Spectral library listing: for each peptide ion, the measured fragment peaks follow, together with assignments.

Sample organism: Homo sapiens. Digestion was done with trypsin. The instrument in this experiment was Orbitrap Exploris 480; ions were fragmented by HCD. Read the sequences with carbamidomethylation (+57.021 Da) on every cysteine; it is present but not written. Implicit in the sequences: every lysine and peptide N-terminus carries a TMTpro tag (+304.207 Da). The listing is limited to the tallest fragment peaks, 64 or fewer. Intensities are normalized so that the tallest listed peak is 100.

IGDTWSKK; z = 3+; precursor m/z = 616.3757
110.071[30.2]
120.080[13.5]
136.075[14.1]
159.091[9.0] <W immonium>
175.119[18.7]
230.170[80.4]
232.176[9.3]
233.180[31.4]
305.214[63.6] <cleaved tag>
323.224[26.3]
388.288[21.8]
390.302[22.4] <a1>
418.297[48.4] <b1>
451.319[60.0] <y1>
475.318[8.5] <b2>
580.870[19.5]
586.871[10.3]
590.345[61.9] <b3>
629.393[24.9] <y5^2>
691.394[14.2] <b4>
706.368[8.4]
715.417[27.9] <y7^2>
771.955[20.1]
807.978[7.7]
809.473[15.8]
834.981[9.5]
837.498[10.6]
837.991[14.4]
843.493[71.5]
843.993[93.1]
845.499[48.3]
846.001[66.8]
846.503[100.0]
849.478[7.6] <a5>
877.472[7.5] <b5>
964.506[11.4] <b6>
970.653[15.0] <y3>
1070.643[7.3]
1076.654[10.3]
1096.644[11.4]
1097.646[15.4]
1100.649[9.6]
1101.655[11.1]
1102.664[13.8]
1241.690[7.4]
1269.692[9.7]
1272.702[8.9]
1273.706[13.2]
1275.709[8.5]
1382.777[7.9]
1429.827[8.9] <y7>
1453.807[11.0]
1462.835[10.3]
1463.841[11.3]
1508.818[11.1]
1519.856[7.6]
1520.862[9.8]
1524.846[47.1]
1526.843[56.8]
1530.866[23.8]
1532.867[45.2]
1534.869[36.7]
1536.881[72.2]
1538.880[53.2]
Certainty: near certain, 99%

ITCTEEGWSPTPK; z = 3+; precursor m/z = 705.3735
121.726[1.7]
157.097[4.3] <SP-CO internal>
159.091[60.5] <W immonium>
171.112[16.7] <PT-CO internal>
181.097[3.4] <PT-H2O internal>
185.092[5.1] <SP internal>
187.071[1.7] <EG internal>
187.086[3.4]
199.107[10.6] <PT internal>
202.082[1.5]
213.086[2.2] <TE-H2O internal>
214.082[1.7]
216.113[4.2] <GW-CO internal>
230.170[4.4]
231.097[2.6] <TE internal>
233.180[2.9]
241.081[2.0] <EE-H2O internal>
244.107[4.3] <GW internal>
259.092[2.5] <EE internal>
274.689[29.6] <y2^2>
286.139[3.3] <SPT internal>
305.214[7.1] <cleaved tag>
316.207[1.5] <y3-H2O^2>
323.224[2.6]
325.213[4.1] <y3^2>
336.206[5.8]
345.210[3.0]
373.739[1.6] <y4^2>
388.287[3.5]
390.303[4.2] <a1>
400.726[3.7]
418.298[20.9] <b1>
446.232[3.5]
451.319[19.3] <y1>
501.334[1.8] <b2-H2O>
519.345[10.6] <b2>
547.369[3.1]
548.372[100.0] <y2>
588.366[3.9]
631.408[1.9] <y3-H2O>
641.306[1.5]
649.419[9.1] <y3>
651.380[2.2] <a3>
659.403[8.8]
679.375[12.4] <b3>
728.462[2.6] <y4-H2O>
746.472[32.2] <y4>
752.429[2.1] <a4>
762.412[4.4] <b4-H2O>
780.423[12.7] <b4>
833.503[9.1] <y5>
881.470[3.5] <a5>
891.456[1.8] <b5-H2O>
909.465[19.1] <b5>
1010.512[3.0] <a6>
1038.508[17.4] <b6>
1095.529[35.3] <b7>
1211.590[1.5]
1221.571[2.3]
1239.584[3.1]
1253.614[4.4] <a8>
1281.607[2.4] <b8>
1350.629[1.8] <b9-H2O>
1368.636[3.0] <b9>
Certainty: near certain, 99%

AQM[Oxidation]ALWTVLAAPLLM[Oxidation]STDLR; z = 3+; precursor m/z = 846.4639
120.081[90.7]
136.075[24.7]
141.102[11.9]
159.091[70.7] <W immonium>
169.097[11.3]
169.133[11.1]
175.118[36.5] <y1>
183.149[19.8]
197.128[13.3]
201.123[11.1]
230.170[34.4]
253.097[10.9]
270.123[10.9]
288.202[53.0] <y2>
305.214[30.2] <cleaved tag>
323.224[45.5]
326.176[61.6]
361.695[44.2]
362.235[15.8]
388.287[10.9]
418.236[34.3]
418.297[19.0]
451.319[55.7]
461.303[14.0]
501.313[18.8]
504.310[12.7] <b2>
511.274[27.4]
531.380[11.7]
548.372[19.6]
552.793[58.5]
561.799[27.7]
562.350[11.9]
602.328[25.2] <y11^2>
651.344[14.6] <b3>
666.409[10.8]
703.427[14.3]
722.381[67.9] <b4>
733.442[24.6]
771.467[11.4] <b5-CH4SO>
790.460[11.3]
802.498[25.0]
835.465[87.7] <b5>
890.512[10.7]
949.568[15.5]
975.521[34.1]
989.579[22.7]
997.566[92.4] <y9-CH4SO>
1021.546[11.4] <b6>
1061.566[42.6] <y9>
1068.602[35.1] <y10-CH4SO>
1104.586[12.2] <b7-H2O>
1122.593[11.2] <b7>
1132.601[20.5] <y10>
1139.640[41.7] <y11-CH4SO>
1203.637[17.2] <y11>
1231.702[15.4]
1252.718[24.6] <y12-CH4SO>
1387.792[13.9]
1462.836[10.9]
1530.864[16.6]
1531.864[45.4]
1534.881[30.4]
1535.880[100.0]
1537.880[84.0]
Certainty: near certain, 99%